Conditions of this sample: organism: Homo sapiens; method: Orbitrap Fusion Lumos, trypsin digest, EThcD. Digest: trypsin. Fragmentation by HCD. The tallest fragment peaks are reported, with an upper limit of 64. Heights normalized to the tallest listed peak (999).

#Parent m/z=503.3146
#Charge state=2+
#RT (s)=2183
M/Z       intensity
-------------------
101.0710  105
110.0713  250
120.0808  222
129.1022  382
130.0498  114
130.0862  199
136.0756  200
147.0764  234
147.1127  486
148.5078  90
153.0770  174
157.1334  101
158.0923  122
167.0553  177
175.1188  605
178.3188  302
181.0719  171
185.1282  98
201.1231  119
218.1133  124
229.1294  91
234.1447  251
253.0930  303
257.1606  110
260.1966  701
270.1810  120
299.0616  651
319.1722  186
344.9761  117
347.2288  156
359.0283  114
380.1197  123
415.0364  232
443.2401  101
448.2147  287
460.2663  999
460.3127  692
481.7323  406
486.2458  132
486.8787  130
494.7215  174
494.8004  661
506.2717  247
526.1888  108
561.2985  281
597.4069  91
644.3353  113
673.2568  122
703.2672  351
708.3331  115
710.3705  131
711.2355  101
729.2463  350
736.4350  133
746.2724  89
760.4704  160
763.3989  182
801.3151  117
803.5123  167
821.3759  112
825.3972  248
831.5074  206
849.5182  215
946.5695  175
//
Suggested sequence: RLLLTYAR
Confidence in the match: firm
Precursor error: +1.5 ppm; Share of listed intensity explained: 18%; Cleavages seen: 5 of 7; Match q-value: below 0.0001; Measured neutral mass: 1004.615 Da; Order not fixed by the main ion series: L3-T5
Peak labels: y1+ at 175.1188, y6+ at 736.4350, y7+ at 849.5182, b5+ at 597.4069, b6+ at 760.4704, b7+ at 831.5074, y1-NH3+ at 158.0923, y2-NH3+ at 229.1294, a7+ at 803.5123, parent-NH3++ at 494.8004, immonium Y at 136.0756
Apparently also in the isolation window: DHGESFQM[Oxidation]LESGR [z=3] - b2+ at 253.0930, y3+ at 319.1722, y4+ at 448.2147, b5+ at 526.1888, y5+ at 561.2985, b6+ at 673.2568, y6+ at 708.3331, b7+ at 801.3151